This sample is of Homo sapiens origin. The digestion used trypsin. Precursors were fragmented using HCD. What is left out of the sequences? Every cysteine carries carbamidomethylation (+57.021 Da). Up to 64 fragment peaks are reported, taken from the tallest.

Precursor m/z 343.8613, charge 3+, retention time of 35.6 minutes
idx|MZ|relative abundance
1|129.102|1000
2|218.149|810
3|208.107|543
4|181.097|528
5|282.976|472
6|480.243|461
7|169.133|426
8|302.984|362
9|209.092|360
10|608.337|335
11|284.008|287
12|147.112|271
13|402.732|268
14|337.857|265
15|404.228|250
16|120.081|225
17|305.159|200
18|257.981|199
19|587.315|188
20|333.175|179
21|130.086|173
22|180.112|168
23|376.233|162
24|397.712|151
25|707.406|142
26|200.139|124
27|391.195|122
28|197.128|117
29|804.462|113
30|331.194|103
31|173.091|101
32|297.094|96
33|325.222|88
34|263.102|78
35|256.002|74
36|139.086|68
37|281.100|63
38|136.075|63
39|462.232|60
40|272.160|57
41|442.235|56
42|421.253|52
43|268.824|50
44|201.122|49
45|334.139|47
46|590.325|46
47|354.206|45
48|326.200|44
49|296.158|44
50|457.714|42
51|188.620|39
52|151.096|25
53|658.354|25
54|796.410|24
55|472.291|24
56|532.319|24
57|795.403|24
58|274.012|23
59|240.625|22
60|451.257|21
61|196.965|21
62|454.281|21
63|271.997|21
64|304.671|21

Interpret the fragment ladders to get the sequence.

The precursor at m/z 343.8613 with charge 3+ has a neutral mass of 1028.562 Da.

y ladder, starting at 19.018 for water plus a proton, read from the C-terminus:
y1 147.112: +128.094 = K
y2 218.149: +71.037 = A
y3 333.175: +115.026 = D
y4 480.243: +147.068 = F
y5 608.337: +128.094 = K
y6 707.406: +99.069 = V
y7 804.462: +97.056 = P
Last y ion to MH+: 225.11 = possibly P + Q

Combined: (225.11 Da)PVKFDAK. These steps give only the mass of each gap.

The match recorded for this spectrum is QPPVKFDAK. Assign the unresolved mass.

QP accounts for the 225.11 gap (calc. 225.111).
Its calculated mass is 1028.565 Da, and the precursor gives 1028.562.

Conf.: almost certain, 99%
Labelled peaks:
* 120.081 = imm(F)
* 129.102 = y1-H2O
* 130.086 = y1-NH3
* 147.112 = y1
* 169.133 = int PV-CO
* 197.128 = int PV
* 200.139 = y2-H2O
* 201.122 = y2-NH3
* 208.107 = b2-H2O
* 209.092 = b2-NH3
* 218.149 = y2
* 240.625 = y4(2+)
* 263.102 = int FD
* 268.824 = y7(3+)
* 296.158 = y5-NH3(2+)
* 304.671 = y5(2+)
* 305.159 = b3-H2O
* 325.222 = int PVK
* 333.175 = y3
* 334.139 = int FDA
* 337.857 = precursor-H2O(3+)
* 354.206 = y6(2+)
* 391.195 = int KFD
* 397.712 = b7-H2O(2+)
* 402.732 = y7(2+)
* 404.228 = b4-H2O
* 442.235 = b8(2+)
* 451.257 = y8(2+)
* 462.232 = y4-H2O
* 472.291 = int PVKF
* 480.243 = y4
* 532.319 = b5-H2O
* 587.315 = int PVKFD
* 590.325 = y5-H2O
* 608.337 = y5
* 658.354 = int PVKFDA
* 707.406 = y6
* 795.403 = b7-NH3
* 796.410 = b7-NH3 M+1
* 804.462 = y7